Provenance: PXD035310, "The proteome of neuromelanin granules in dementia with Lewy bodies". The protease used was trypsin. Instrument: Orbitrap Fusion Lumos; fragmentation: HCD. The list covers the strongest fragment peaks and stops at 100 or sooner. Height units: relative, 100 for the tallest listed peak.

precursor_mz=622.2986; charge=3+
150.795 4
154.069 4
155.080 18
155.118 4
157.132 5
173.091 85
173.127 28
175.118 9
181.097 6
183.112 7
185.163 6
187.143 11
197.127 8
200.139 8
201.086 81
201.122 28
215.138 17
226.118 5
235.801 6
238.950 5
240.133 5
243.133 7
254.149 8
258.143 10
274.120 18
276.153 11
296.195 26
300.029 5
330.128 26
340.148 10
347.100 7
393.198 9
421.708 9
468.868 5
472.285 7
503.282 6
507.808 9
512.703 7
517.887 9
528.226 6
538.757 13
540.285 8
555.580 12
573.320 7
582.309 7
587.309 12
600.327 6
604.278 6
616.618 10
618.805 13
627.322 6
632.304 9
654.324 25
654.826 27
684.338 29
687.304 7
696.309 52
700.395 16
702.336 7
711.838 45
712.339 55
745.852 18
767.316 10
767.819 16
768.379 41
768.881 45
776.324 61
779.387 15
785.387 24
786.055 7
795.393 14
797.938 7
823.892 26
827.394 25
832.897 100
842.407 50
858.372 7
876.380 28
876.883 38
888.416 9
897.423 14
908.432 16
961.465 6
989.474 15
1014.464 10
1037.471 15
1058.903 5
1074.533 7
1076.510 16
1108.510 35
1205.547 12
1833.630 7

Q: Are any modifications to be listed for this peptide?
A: The answer is no.

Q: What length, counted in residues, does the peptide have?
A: 16 residues in total.

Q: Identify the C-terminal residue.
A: Lysine [K].

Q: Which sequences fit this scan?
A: AEEIDAKAEEEFNIEK
Conf.: confident, 99%

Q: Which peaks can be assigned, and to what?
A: y2 at 276.153; y4 at 503.282; y6 at 779.387; y7 at 908.432; y8 at 1037.471; y9 at 1108.510; y10++ at 618.805; y11++ at 654.324; y12++ at 711.838; y13++ at 768.379; y14++ at 832.897; y15++ at 897.423; b2 at 201.086; b3 at 330.128; y2-H2O at 258.143; y14-H2O++ at 823.892; y15-H2O++ at 888.416; a2 at 173.091; precursor-NH3+++ at 616.618; y11++ iso1 at 654.826; y12++ iso1 at 712.339; y13++ iso1 at 768.881
Probably mixed in: LSLC[Carbamidomethyl]GEESFGTGSDHIR (3+, m/z 622.29): y1 at 175.118; b2 at 201.122; y4 at 540.285; y5 at 627.322; y6 at 684.338; y7 at 785.387; y8 at 842.407; y9 at 989.474; y10 at 1076.510; y11 at 1205.547